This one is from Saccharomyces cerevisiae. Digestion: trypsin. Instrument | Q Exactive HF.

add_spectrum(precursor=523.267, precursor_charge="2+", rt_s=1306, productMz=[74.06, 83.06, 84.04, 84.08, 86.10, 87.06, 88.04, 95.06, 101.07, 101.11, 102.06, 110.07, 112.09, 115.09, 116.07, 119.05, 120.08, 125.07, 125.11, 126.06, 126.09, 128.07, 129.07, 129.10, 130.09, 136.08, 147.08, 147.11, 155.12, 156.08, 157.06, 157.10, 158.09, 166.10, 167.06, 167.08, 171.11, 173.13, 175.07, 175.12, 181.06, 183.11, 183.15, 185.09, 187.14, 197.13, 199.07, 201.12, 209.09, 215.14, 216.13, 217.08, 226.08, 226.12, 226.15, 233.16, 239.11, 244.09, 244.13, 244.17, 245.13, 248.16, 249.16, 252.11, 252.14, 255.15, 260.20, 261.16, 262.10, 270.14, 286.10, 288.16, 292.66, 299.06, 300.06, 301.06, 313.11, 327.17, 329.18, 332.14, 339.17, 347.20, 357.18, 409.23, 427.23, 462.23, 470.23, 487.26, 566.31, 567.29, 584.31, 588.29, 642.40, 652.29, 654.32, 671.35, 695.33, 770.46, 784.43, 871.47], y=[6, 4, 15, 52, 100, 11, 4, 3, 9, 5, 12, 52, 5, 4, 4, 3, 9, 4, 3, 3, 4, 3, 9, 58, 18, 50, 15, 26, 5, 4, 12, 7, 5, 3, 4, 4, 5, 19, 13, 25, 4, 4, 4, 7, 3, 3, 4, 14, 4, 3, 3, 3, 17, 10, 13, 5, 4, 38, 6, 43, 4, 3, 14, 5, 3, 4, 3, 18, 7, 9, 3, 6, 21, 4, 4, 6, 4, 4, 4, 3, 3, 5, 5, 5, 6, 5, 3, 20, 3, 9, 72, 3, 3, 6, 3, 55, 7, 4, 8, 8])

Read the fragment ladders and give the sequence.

Taking the precursor at m/z 523.267 with its charge of 2+, we get a neutral mass of 1044.519 Da.

y ions: C-terminus first, starting mass water plus a proton (19.018):
y1 175.12: +156.10 = R
y ion 487.26: +312.14 = an unread stretch
y ion 584.31: +97.05 = P
y ion 671.35: +87.04 = S
y ion 784.43: +113.08 = L/I
y ion 871.47: +87.04 = S
From the end of the y ladder to the whole peptide (MH+): 174.06 = perhaps A + C, or S + S (order unknown)

The b series goes from the N-terminus, and its starting value is a proton (1.007):
b2 175.07: +174.06 = perhaps A + C, or S + S (order unknown)
b3 262.10: +87.03 = S

Reading, N- to C-terminus: <174.06>SLSP<312.14>R (unresolved stretches are given as masses). I and L are not distinguished.

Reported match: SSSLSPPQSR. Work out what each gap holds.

The gap of 174.06 is SS, calculated 174.064.
The gap of 312.14 is PQS, calculated 312.143.
Whole peptide: calculated 1044.520 Da, measured 1044.519.

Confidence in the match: secure
Annotation:
84.04 imm Q-NH3
86.10 imm L/I
101.07 imm Q
112.09 imm R-NH3
147.08 a2
157.06 b2-H2O
158.09 y1-NH3
175.07 b2
175.12 y1
244.09 b3-H2O
262.10 b3
270.14 internal SSL-H2O
288.16 internal SSL
292.66 y5 2+
327.17 y6-H2O 2+
357.18 b4-H2O
427.23 y8-H2O 2+
470.23 y4-NH3
487.26 y4
566.31 y5-H2O
567.29 y5-NH3
584.31 y5
654.32 y6-NH3
671.35 y6
784.43 y7
871.47 y8